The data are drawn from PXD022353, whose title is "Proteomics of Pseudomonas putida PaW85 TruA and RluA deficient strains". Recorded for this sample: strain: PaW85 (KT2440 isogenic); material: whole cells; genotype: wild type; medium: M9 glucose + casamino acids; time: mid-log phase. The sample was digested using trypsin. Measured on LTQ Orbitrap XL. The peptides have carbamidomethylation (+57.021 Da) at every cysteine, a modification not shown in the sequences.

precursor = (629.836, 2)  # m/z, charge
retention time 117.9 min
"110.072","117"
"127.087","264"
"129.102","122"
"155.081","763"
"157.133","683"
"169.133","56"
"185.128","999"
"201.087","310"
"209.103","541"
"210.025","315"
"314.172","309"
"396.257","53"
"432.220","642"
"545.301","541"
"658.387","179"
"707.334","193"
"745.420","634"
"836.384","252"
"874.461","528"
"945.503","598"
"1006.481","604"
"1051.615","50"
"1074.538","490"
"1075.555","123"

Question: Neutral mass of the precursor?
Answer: 1257.657 Da. Working: subtract the proton mass 1.00728 from the m/z, then multiply by 2.

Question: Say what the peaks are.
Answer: y(4) 432.22 | y(5) 545.30 | y(6) 658.39 | y(7) 745.42 | y(8) 874.46 | y(9) 945.50 | y(10) 1074.54 | b(2) 185.13 | b(3) 314.17 | a(2) 157.13 | internal-AE 201.09

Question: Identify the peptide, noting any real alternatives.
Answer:
1. LAEAESLIGERA	high, 99%

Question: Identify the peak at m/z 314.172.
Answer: For m/z 314.172, the assignment is b(3): the first 3 residues (LAE), charge 1+.

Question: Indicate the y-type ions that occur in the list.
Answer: y4, y5, y6, y7, y8, y9 and y10.

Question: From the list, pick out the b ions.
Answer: b2 and b3.